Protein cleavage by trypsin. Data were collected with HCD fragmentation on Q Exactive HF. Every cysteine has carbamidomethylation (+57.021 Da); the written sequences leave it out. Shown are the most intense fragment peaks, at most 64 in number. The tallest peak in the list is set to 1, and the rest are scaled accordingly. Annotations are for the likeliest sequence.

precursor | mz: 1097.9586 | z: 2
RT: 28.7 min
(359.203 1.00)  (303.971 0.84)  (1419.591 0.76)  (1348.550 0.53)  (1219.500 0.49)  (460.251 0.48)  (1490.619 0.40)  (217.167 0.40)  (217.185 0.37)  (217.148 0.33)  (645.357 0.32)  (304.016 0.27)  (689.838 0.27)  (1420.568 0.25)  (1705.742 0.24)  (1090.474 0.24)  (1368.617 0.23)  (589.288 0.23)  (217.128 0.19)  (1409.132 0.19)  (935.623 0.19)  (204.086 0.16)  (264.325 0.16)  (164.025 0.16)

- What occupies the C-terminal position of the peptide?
  Residue: arginine (R).

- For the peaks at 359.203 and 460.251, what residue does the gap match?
  The gap is 101.048, which matches threonine (T), residue mass 101.048.

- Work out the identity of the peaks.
  359.203 is y(3), 460.251 is y(4), 589.288 is y(5), 1090.474 is y(9), 1219.500 is y(10), 1348.550 is y(11), 1419.591 is y(12), 1490.619 is y(13), 1705.742 is y(15)

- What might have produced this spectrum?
  - LSECSQAAEEEEDQETPSR, confident